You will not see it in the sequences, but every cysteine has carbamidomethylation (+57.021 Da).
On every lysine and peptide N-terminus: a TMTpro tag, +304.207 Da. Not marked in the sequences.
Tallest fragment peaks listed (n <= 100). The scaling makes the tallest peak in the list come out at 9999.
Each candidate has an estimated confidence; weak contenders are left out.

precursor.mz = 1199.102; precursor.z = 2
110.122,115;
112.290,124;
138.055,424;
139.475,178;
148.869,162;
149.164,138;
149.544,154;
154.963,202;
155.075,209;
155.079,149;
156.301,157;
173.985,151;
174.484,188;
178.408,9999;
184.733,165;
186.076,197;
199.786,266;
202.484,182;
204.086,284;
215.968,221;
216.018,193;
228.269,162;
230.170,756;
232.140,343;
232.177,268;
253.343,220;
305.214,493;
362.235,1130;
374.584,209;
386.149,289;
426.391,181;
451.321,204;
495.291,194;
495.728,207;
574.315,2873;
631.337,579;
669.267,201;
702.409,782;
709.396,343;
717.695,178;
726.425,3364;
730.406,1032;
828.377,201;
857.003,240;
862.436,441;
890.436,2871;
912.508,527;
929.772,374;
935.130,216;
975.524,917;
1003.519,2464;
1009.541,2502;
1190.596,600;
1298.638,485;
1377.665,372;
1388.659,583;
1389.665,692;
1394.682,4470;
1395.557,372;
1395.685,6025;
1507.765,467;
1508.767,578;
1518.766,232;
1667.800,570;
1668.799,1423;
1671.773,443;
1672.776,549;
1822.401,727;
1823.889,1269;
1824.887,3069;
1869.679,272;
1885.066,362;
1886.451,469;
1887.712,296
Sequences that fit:
  GPDGVCIPCQPGEPGQLVGR (confidence 0.99)
Formula: C95[13C]7H166N28[15N]2O32S2; Calculated mass: 2396.1901 Da; Explained intensity: 59%; Bonds covered: 9 of 19; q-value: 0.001; Protein match: Long-chain fatty acid transport protein 4 (SLC27A4, Q6P1M0); Organism: Homo sapiens; Neutral mass: 2396.189 Da; Residues whose order the peaks leave open: P2-D3, P8-Q10, P11-E13, P14-V18, G19-R20
Peak annotations:
232.14: y2
305.21: intact tag
362.24: b1
386.15: internal PCQ
495.29: internal PGQLV
574.32: b3
631.34: b4
669.27: internal PCQPGE
702.41: a5
709.40: y7-NH3
726.43: y7
730.41: b5
862.44: a6
890.44: b6
975.52: a7
1003.52: b7
1009.54: y10
1190.60: precursor-NH3(2+)
1377.67: y13-NH3
1388.66: b10
1389.67: b10 iso1
1394.68: y13
1395.69: y13 iso1
1507.77: y14
1508.77: y14 iso1
1667.80: y15
1671.77: b13
1672.78: b13 iso1
1823.89: y17

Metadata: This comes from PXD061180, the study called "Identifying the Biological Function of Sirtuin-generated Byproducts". Taxonomy: Homo sapiens. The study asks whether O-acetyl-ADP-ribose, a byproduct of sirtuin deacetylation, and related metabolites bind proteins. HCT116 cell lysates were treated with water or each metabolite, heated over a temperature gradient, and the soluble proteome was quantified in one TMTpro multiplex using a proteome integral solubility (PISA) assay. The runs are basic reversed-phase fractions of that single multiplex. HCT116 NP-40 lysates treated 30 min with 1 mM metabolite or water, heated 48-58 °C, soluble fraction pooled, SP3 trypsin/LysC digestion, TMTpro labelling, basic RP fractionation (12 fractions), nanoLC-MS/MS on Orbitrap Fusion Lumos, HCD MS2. Experimental condition: strain: HCT116; material: cell lysate; extract: soluble fraction after 48-58 °C heat gradient; multiplexed treatments: water control, O-acetyl-ADP-ribose, ADP-ribose, nicotinamide, NAD, AMP (1 mM each). Protein cleavage by trypsin. Data were collected with HCD fragmentation on Orbitrap Fusion Lumos.